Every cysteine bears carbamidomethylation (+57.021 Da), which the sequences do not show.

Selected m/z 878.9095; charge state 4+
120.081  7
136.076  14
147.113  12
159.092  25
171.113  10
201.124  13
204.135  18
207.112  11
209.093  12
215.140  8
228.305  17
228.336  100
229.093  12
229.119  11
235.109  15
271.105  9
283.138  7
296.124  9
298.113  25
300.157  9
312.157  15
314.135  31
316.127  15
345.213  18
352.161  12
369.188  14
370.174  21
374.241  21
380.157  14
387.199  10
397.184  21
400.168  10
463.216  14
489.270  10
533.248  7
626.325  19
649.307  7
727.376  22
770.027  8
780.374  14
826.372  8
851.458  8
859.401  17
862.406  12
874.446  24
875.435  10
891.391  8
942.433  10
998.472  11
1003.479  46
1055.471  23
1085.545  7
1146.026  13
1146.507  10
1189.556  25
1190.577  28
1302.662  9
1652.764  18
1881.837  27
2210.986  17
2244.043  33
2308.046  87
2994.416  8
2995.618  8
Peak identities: 120.081 = imm(F); 136.076 = imm(Y); 147.113 = y1+; 159.092 = imm(W); 171.113 = internal GL; 201.124 = internal LD-CO; 204.135 = y2+; 207.112 = internal YA-CO; 215.140 = internal LT; 229.093 = b3+; 229.119 = internal LD; 235.109 = internal YA; 296.124 = internal PTD-H2O; 298.113 = b4-H2O+; 300.157 = internal ALD; 314.135 = internal PTD; 316.127 = b4+; 374.241 = y4+; 397.184 = b5-H2O+; 489.270 = y5+; 626.325 = y6+; 727.376 = y7+; 770.027 = y20+++; 826.372 = y14++; 859.401 = b9-H2O+; 874.446 = y8+; 1003.479 = y9+; 1055.471 = y18++; 1146.026 = y20-NH3++; 1189.556 = y10+; 1302.662 = y11+; 1881.837 = y16+; 2210.986 = b21+; 2244.043 = y20-CH4SO+; 2308.046 = y20+
Peptide matches:
1. GGNSVYALDLTNPTDLTESDM[Oxidation]LWEFTHDGLGK, probability 99%
Modified residues: oxidation on M21 | Formula: C153H230N38O55S | Mass error: -0.0 ppm | Matched intensity: 60% | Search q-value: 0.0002 | Source protein: PilC2 (pilC2, B6SE68) | Position in protein: 1106-1137 | Organism: Kingella kingae | Measured neutral mass: 3511.609 Da | Residues whose order the peaks leave open: G1-N3, V5-N12, P13-T14, D15-L16, T17-E18, S19-M21, G29-L30

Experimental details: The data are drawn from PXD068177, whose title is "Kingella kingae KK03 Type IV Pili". Taxon: Kingella kingae PYKK081. Protein cleavage by trypsin. The mass spectrometer used for acquisition was Orbitrap Exploris 480.